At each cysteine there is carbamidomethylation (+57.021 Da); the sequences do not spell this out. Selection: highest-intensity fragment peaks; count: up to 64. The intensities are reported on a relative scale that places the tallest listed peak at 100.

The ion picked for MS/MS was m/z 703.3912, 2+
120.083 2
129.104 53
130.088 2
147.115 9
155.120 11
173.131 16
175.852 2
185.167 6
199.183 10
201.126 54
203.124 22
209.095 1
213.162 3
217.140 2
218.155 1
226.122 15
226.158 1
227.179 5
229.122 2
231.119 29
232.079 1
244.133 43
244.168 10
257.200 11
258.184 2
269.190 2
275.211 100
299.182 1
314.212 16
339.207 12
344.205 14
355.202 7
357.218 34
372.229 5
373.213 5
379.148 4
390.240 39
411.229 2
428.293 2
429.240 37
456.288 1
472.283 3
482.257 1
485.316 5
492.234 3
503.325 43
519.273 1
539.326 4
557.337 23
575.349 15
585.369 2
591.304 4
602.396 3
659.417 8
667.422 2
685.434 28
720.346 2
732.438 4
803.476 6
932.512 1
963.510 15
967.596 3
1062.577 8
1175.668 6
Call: VMLVCAFLVEPK [secure]
Molecular formula: C65H108N14O16S2 | Monoisotopic mass: 1404.7509 Da | Precursor error: +12.0 ppm | Explained intensity: 25% | Cleavages seen: 10 of 11 | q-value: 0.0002 | Neutral mass: 1404.768 Da | Order taken from the database: V1-M2
Annotated peaks: {"immonium F": 120.083, "y1-H2O": 129.104, "y1-NH3": 130.088, "y1": 147.115, "a2": 203.124, "y2-H2O": 226.158, "b2": 231.119, "y2": 244.168, "b3": 344.205, "y3-H2O": 355.202, "y3": 373.213, "y4": 472.283, "y8²⁺": 482.257, "y5": 585.369, "y6": 732.438, "y7": 803.476, "y8": 963.510, "y9": 1062.577, "y10": 1175.668}

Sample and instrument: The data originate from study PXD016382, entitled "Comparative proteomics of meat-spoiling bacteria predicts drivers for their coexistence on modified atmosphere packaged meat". Experimental condition: material: bacterial cells; medium: meat simulation medium; time: exponential growth phase. The digestion used trypsin. Fragmentation by HCD; spectra measured on Q Exactive HF-X.